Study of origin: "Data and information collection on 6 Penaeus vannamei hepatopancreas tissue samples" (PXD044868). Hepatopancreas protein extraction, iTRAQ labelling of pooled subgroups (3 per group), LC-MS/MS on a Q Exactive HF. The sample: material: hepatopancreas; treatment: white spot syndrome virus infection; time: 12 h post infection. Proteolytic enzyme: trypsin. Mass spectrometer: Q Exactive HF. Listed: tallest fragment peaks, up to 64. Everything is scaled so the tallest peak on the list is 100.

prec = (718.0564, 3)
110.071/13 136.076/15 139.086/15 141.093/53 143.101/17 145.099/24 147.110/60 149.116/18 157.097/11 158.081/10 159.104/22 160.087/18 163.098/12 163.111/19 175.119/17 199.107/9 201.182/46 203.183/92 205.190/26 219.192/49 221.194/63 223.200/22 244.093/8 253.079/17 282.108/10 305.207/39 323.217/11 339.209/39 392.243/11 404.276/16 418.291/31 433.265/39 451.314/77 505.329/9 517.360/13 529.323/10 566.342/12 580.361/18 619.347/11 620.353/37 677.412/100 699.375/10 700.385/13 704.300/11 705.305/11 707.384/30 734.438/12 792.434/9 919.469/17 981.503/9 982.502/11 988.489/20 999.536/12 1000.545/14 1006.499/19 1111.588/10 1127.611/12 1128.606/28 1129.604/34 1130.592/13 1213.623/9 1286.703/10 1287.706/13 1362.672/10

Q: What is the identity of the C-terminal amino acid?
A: K = lysine.

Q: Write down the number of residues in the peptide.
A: Residues: 14.

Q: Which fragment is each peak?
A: y3(2+) at 339.21, b1 at 392.24, y1 at 451.31, b2 at 505.33, y2 at 580.36, b3 at 620.35, y3 at 677.41, b4 at 707.38, b6 at 919.47, b7-H2O at 988.49, b7 at 1006.50, b10 at 1362.67

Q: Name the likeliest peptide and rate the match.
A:
1) (+304.21)-SIDSPDSLENIPEK(+304.21) (0.99)

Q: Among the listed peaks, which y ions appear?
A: y1, y2 and y3.